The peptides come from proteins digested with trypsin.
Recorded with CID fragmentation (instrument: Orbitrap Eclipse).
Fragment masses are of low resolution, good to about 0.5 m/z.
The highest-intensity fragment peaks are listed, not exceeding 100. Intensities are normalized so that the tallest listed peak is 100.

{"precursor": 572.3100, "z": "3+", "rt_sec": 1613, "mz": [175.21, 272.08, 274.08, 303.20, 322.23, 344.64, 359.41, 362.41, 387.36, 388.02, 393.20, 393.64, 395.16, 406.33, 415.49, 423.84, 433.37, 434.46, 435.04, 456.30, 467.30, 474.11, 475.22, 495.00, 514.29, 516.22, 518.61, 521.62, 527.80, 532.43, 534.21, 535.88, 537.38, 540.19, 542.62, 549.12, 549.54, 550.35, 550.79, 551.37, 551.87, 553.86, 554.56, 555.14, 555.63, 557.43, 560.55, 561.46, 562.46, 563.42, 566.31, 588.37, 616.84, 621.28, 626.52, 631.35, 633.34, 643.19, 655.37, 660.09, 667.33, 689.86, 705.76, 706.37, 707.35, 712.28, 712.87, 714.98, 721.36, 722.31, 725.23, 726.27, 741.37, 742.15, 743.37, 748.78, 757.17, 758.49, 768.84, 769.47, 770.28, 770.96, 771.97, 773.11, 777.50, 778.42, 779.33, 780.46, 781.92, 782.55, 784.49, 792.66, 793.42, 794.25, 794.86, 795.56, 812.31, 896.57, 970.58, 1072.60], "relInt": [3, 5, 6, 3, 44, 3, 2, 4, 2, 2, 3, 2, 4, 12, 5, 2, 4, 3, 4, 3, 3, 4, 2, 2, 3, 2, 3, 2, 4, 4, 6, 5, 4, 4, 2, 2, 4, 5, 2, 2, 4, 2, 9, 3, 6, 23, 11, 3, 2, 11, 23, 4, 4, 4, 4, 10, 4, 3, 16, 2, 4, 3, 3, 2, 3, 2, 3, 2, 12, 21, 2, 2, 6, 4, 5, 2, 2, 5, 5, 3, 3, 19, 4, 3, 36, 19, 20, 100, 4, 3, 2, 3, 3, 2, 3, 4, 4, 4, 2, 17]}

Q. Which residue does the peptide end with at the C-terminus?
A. It is arginine (R).

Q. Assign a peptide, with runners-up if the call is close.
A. [+304.2071]-TPAGPGTADSQRPR
Certainty: 99%
Not ruled out: nothing close

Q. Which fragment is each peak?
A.
  175.21 y1
  322.23 y5^2
  406.33 b1
  566.31 parent-H2O^3
  631.35 b4
  655.37 y13^2
  722.31 b12^2
  758.49 y6
  770.96 b13^2
  1072.60 b9

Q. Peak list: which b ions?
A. b1, b4, b9, b12 and b13.

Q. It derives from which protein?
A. Protein TANC1 (Tanc1, Q0VGY8), residues 475 to 488.